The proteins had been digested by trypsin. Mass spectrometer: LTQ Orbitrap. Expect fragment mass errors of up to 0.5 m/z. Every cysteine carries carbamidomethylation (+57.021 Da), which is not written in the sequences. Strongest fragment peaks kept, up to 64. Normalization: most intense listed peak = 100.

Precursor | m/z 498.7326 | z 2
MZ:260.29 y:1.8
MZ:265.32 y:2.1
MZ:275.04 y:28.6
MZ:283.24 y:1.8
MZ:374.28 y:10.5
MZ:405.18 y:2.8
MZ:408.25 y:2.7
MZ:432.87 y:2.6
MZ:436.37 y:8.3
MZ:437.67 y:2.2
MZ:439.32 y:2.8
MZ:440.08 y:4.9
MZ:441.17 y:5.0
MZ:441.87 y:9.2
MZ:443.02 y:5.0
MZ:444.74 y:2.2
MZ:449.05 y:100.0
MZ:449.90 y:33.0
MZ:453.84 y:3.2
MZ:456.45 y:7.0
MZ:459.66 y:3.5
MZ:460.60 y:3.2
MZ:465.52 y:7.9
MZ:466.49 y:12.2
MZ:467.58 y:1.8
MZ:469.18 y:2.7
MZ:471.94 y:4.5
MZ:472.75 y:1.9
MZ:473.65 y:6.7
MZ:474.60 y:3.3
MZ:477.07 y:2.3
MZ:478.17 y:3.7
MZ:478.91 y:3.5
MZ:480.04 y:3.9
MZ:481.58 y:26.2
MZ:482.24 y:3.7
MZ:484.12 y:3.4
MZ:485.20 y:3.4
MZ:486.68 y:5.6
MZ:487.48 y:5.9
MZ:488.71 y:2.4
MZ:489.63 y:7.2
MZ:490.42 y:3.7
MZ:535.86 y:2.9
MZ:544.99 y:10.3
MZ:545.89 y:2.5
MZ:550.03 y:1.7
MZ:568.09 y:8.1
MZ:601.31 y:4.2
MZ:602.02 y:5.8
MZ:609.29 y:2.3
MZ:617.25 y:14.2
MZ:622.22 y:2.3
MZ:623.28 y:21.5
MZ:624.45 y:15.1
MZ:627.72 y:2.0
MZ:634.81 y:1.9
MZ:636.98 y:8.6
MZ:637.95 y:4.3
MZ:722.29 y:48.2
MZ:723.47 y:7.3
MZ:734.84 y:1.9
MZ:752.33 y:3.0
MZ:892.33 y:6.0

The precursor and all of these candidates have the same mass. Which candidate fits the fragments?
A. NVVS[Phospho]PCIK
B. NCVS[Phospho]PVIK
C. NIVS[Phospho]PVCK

The answer is B, NCVS[Phospho]PVIK. Looking at matched b and y ions, we get 3 for A, 8 for B and 1 for C.

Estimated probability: 99%
Annotated peaks: 275.04 is b2+; 374.28 is b3+; 439.32 is y4-NH3+; 441.87 is y7++; 623.28 is y5+; 722.29 is y6+; 723.47 is y6+ isotope; 752.33 is b7-H3PO4+